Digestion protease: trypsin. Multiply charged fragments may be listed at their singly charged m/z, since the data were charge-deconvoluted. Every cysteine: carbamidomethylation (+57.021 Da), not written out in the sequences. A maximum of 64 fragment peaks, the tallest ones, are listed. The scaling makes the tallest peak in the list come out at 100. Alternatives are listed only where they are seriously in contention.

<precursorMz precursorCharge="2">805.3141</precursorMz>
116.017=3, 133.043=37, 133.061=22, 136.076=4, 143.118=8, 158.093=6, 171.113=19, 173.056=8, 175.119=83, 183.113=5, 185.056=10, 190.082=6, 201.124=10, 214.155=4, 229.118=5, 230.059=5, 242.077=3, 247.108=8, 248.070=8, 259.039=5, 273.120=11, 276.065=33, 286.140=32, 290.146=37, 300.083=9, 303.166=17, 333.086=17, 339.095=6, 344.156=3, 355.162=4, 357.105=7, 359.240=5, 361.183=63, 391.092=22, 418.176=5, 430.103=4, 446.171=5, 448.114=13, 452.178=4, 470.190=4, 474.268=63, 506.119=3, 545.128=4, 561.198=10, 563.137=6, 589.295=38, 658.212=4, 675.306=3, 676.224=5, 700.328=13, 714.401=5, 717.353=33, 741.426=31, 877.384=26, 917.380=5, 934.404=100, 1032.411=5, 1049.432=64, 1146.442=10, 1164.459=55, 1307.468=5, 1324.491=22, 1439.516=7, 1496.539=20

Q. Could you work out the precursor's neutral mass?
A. In daltons, 1608.614, from (m/z − 1.00728) × 2.

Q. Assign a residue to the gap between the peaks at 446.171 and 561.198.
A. They sit 115.027 apart, and that matches aspartate (D) (residue mass 115.027).

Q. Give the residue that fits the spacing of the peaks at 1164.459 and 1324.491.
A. Gap: 160.032 | Match: cysteine (C) with carbamidomethylation | Residue mass: 160.031

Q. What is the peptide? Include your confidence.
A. LGDCDDGCQDLADR
ID confidence: 99%

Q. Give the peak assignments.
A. y1 175.119, y2 290.146, y3 361.183, y4 474.268, y5 589.295, y6 717.353, y7 877.384, y8 934.404, y9 1049.432, y10 1164.459, y11 1324.491, y12 1439.516, y13 1496.539, b2 171.113, b3 286.140, b4 446.171, b5 561.198, b6 676.224, y1-NH3 158.093, y2-NH3 273.120, y3-NH3 344.156, y6-NH3 700.328, y8-NH3 917.380, y9-NH3 1032.411, y10-H2O 1146.442, y11-NH3 1307.468, b6-H2O 658.212, a2 143.118, a4 418.176, int GD 173.056, int DL-CO 201.124, int DL 229.118, int DC-CO 248.070, int DC 276.065, int GDC 333.086, int DCD 391.092, int GDCD 448.114, int DCDD 506.119, immonium C(cam) 133.043

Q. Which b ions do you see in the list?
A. b2, b3, b4, b5 and b6.

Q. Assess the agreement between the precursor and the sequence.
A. From the calculated m/z, 805.3145, an error of -0.5 ppm follows.

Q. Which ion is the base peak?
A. At m/z 934.404 the ion is y8, which denotes the last 8 residues (GCQDLADR), charge 1+.

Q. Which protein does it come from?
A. NAD-dependent protein deacetylase sirtuin-2-like (LOC118275571, A0A2H1VNG0, Spodoptera frugiperda), residues 354 to 367; number of other genes with the same peptide: 1.